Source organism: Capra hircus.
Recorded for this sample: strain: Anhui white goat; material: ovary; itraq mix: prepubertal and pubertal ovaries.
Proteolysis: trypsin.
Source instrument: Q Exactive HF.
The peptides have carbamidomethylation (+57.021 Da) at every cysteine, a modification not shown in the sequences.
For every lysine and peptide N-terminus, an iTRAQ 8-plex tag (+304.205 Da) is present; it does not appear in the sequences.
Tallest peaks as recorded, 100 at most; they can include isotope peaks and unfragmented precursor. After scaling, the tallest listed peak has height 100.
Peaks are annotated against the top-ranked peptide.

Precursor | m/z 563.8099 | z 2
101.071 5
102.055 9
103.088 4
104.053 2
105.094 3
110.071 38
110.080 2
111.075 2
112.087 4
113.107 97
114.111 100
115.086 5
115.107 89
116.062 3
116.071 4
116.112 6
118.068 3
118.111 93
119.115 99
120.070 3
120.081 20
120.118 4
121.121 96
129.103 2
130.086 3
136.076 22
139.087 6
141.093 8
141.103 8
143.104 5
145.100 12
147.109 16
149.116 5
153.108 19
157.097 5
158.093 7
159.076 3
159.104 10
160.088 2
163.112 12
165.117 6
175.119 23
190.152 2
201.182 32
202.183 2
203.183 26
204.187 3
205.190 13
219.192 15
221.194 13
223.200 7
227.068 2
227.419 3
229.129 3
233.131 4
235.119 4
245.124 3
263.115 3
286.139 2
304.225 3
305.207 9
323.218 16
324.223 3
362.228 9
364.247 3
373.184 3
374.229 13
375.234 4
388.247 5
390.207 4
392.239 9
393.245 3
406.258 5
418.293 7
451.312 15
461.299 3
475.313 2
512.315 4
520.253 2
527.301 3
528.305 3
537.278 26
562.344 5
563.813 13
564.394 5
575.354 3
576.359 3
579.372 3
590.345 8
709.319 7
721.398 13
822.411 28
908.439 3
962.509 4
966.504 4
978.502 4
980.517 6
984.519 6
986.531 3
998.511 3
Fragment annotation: y1 at 175.12, y4 at 390.21, y5 at 537.28, y7 at 709.32, b1 at 418.29, b2 at 475.31, b3 at 590.35, y1-NH3 at 158.09, y2-NH3 at 229.13, y4-NH3 at 373.18, y5-NH3 at 520.25, p²⁺ at 563.81, imm. R-NH3 at 112.09, tag reporter at 113.11, tag reporter at 114.11, tag reporter at 115.11, tag reporter at 116.11, tag reporter at 118.11, tag reporter at 119.12, tag reporter at 120.12, tag reporter at 121.12
Match: LGDFGSAR [probable, 90%]
Formula: C42[13C]7H79N14[15N]O15
Calculated mass: 1125.6085 Da
Intensity explained: 54%
Bond coverage: 5 of 7
Order not fixed by the main ion series: G5-A7